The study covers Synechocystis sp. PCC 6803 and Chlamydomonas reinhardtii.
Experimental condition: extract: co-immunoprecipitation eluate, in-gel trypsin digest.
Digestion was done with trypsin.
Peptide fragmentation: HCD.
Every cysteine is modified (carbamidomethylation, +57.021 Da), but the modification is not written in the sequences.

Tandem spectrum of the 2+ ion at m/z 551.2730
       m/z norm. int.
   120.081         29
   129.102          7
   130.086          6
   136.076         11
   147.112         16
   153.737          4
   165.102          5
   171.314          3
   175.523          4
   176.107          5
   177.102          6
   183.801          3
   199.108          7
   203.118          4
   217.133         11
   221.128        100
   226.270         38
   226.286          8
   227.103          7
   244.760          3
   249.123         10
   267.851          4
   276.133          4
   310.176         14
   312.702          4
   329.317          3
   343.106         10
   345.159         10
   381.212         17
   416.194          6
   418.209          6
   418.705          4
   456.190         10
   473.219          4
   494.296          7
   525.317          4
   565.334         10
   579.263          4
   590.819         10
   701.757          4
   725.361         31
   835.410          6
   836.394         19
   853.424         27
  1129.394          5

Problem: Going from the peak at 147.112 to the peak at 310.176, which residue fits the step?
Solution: Spacing 163.064 -> tyrosine (Y), residue mass 163.063.

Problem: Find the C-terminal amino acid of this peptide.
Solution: K, that is, lysine.

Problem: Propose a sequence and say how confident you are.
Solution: TFQCALAYK
Chance of being right: 99%

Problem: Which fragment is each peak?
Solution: [(120.081, "immonium F"), (129.102, "y1-H2O"), (130.086, "y1-NH3"), (136.076, "immonium Y"), (147.112, "y1"), (221.128, "a2"), (249.123, "b2"), (276.133, "int. FQ"), (310.176, "y2"), (345.159, "int. CAL"), (381.212, "y3"), (416.194, "int. CALA"), (418.705, "y7-NH3^2"), (473.219, "int. QCAL"), (494.296, "y4"), (565.334, "y5"), (725.361, "y6"), (836.394, "y7-NH3"), (853.424, "y7")]

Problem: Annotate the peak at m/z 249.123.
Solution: m/z 249.123, ion b2, the first 2 residues (TF), charge 1+.

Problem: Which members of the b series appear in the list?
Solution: b2.

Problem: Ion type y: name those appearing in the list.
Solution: y1, y2, y3, y4, y5, y6 and y7.